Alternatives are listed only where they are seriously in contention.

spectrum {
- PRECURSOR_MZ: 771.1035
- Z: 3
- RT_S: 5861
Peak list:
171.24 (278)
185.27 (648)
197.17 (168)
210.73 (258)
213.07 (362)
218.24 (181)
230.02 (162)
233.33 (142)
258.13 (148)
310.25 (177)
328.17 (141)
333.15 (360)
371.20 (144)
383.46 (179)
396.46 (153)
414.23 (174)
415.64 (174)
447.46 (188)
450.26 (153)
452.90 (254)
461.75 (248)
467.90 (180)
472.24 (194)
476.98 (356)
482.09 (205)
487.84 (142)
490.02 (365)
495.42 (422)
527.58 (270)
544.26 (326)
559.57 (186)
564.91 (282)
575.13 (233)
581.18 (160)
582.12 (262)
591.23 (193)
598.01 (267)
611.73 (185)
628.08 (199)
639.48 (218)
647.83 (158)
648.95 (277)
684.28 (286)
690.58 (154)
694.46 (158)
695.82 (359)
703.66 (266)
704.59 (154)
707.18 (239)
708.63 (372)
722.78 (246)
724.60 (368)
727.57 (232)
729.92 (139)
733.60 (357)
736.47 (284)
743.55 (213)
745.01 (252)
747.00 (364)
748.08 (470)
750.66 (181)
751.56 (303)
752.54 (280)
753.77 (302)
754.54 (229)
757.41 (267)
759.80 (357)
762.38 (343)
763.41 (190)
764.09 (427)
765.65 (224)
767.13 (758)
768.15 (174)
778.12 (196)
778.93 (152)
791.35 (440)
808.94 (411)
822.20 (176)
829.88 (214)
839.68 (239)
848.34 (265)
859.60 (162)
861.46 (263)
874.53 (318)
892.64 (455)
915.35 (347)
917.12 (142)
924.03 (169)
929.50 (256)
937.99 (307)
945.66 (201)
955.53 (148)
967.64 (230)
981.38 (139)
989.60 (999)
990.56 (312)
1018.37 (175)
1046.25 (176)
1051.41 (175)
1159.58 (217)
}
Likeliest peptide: VLPVIQSAVGSTGLPTTMLIDAK
How sure: 99%
Mods: none | Calculated monoisotopic mass: 2310.2869 Da | Bonds covered: 9 of 22 | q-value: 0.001 | Neutral mass: 2310.289 Da
Fragment matches: 185.27 a2 | 213.07 b2 | 218.24 y2 | 310.25 b3 | 333.15 y3 | 495.42 y9++ | 690.58 y6 | 791.35 y7 | 892.64 y8 | 989.60 y9 | 990.56 y9 M+1 | 1159.58 y11

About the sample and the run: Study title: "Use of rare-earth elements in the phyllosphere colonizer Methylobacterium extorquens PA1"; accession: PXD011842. The origin of the sample is Methylorubrum extorquens PA1. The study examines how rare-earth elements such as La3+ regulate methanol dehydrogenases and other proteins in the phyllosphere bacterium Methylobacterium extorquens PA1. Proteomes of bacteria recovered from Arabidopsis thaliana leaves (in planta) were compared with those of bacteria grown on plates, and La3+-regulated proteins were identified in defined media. Recorded for this sample: strain: PA1; material: bacterial cells; setting: in planta (Arabidopsis thaliana phyllosphere). The peptides result from digestion with trypsin. Mass spectrometer: Orbitrap Fusion. Fragmentation method: HCD. Fragment tolerance: 0.5 m/z.